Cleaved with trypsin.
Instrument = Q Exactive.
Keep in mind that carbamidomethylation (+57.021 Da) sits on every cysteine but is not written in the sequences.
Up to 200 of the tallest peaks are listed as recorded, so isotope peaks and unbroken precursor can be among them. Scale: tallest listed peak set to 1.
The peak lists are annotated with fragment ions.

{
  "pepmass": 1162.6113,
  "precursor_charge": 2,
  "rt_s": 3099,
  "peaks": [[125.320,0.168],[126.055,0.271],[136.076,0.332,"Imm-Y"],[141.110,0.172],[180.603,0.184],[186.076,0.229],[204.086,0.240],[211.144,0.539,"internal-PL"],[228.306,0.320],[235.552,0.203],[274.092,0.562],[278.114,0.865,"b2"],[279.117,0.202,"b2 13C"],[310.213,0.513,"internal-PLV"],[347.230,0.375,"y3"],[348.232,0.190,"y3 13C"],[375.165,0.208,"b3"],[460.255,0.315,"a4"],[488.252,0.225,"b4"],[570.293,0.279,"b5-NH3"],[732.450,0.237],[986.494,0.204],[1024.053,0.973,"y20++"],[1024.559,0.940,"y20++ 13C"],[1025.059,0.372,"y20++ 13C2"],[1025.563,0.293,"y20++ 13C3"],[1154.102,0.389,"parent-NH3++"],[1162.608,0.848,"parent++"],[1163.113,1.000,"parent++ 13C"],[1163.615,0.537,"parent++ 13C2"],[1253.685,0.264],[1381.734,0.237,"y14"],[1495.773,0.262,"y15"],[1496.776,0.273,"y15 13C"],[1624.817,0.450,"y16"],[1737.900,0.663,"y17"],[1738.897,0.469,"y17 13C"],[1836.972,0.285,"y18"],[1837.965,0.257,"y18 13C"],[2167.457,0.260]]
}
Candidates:
#1 YNPLVLENELNAAVSLSGASLK plus a sodium ion in place of a proton (+21.982 Da), site not determined 0.40